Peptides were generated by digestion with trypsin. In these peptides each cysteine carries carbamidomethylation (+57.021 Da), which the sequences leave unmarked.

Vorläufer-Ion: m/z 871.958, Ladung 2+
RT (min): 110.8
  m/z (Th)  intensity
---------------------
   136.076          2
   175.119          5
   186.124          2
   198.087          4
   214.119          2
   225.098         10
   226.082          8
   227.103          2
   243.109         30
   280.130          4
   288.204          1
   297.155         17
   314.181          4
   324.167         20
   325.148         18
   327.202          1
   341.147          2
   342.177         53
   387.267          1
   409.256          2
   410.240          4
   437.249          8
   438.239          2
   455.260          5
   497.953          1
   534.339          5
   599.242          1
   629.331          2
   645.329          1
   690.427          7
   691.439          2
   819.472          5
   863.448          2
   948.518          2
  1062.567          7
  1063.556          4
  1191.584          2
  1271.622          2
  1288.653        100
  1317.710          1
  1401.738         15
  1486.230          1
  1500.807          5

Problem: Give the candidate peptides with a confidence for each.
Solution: QNVLPENEEGVFVIR
Confidence in the match: 99%

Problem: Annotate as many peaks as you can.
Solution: 175.119 -> y1, 186.124 -> internal NV-CO, 214.119 -> internal NV, 225.098 -> b2-H2O, 226.082 -> b2-NH3, 227.103 -> internal PE, 243.109 -> b2, 288.204 -> y2, 314.181 -> a3, 324.167 -> b3-H2O, 325.148 -> b3-NH3, 327.202 -> internal NVL, 341.147 -> internal PEN, 342.177 -> b3, 387.267 -> y3, 410.240 -> y7^2+, 437.249 -> b4-H2O, 438.239 -> b4-NH3, 455.260 -> b4, 534.339 -> y4, 690.427 -> y6, 819.472 -> y7, 863.448 -> prec-NH3^2+, 948.518 -> y8, 1062.567 -> y9, 1271.622 -> y11-NH3, 1288.653 -> y11, 1401.738 -> y12, 1500.807 -> y13

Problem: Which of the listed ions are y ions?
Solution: y1, y2, y3, y4, y6, y7, y8, y9, y11, y12 and y13.

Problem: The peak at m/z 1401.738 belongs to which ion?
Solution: The peak at m/z 1401.738 is the ion y12, which here means the last 12 residues (LPENEEGVFVIR), charge 1+.